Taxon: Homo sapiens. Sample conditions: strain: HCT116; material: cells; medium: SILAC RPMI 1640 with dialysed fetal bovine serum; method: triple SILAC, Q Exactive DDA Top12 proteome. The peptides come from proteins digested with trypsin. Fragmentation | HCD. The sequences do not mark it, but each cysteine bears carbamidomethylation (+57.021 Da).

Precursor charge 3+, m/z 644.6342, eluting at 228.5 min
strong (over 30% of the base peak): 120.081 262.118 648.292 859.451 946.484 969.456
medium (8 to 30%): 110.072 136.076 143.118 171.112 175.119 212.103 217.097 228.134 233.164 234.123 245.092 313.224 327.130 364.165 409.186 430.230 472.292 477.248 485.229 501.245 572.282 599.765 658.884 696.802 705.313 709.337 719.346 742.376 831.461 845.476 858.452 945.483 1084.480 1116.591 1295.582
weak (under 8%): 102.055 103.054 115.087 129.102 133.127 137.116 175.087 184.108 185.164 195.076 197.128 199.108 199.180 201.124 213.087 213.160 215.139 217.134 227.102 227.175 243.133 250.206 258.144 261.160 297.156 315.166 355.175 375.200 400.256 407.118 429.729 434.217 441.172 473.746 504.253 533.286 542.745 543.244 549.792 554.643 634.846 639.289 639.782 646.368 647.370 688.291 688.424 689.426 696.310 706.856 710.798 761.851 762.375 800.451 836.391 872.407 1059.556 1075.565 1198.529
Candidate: FNFLNPNDPYHAYYR at M+1
Conf.: 0.90
Could also be: none
Modified residues: none
Theoretical neutral mass: 1929.8798 Da
Matched intensity: 55%
Bonds covered: 12 of 14
From protein: Splicing factor 3A subunit 1 (SF3A1, Q15459)
Annotated peaks: y(1) = 175.12; y(3) = 501.25; y(4) = 572.28; y(5) = 709.34; y(5)(2+) = 355.18; y(6) = 872.41; y(7) = 969.46; y(7)(2+) = 485.23; y(8) = 1084.48; y(8)(2+) = 542.75; y(9) = 1198.53; y(9)(2+) = 599.77; y(10) = 1295.58; y(10)(2+) = 648.29; y(11)(2+) = 705.31; y(12)(2+) = 761.85; b(2) = 262.12; b(3) = 409.19; y(10)-H2O(2+) = 639.29; y(10)-NH3(2+) = 639.78; y(11)-H2O(2+) = 696.31; y(11)-NH3(2+) = 696.80; b(2)-NH3 = 245.09; b(4)-H2O = 504.25; a(2) = 234.12; int. NP-CO = 184.11; int. NP = 212.10; int. DP = 213.09; int. LN = 228.13; int. FL-CO = 233.16; int. FL = 261.16; int. PND = 327.13; int. NFL = 375.20; int. NPND = 441.17; immonium H = 110.07; immonium F = 120.08; immonium Y = 136.08; y(8)(2+)+i = 543.24